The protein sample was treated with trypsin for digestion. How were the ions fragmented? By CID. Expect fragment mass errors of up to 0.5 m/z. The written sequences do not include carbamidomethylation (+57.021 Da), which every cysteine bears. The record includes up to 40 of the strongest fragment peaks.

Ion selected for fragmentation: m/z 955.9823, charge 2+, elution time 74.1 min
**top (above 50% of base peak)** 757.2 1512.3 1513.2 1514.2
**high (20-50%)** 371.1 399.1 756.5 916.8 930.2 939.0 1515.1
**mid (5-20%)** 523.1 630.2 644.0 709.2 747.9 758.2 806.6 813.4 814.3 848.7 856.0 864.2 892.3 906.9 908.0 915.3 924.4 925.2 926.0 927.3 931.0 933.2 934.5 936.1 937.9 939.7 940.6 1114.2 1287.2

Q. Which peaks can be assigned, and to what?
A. a4 371.1, b4 399.1, y5 523.1, y6 709.2, y13-18^2 747.9, y13^2 757.2, y14^2 813.4, y15^2 848.7, y9 1114.2

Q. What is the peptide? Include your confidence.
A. ITAIPATEEEFWGATFK
Assignment confidence: 0.99
Also possible: none close

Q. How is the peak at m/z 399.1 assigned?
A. The ion b4 accounts for m/z 399.1: the first 4 residues (ITAI), charge 1+.

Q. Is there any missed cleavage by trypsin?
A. No.

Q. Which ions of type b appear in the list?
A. b4.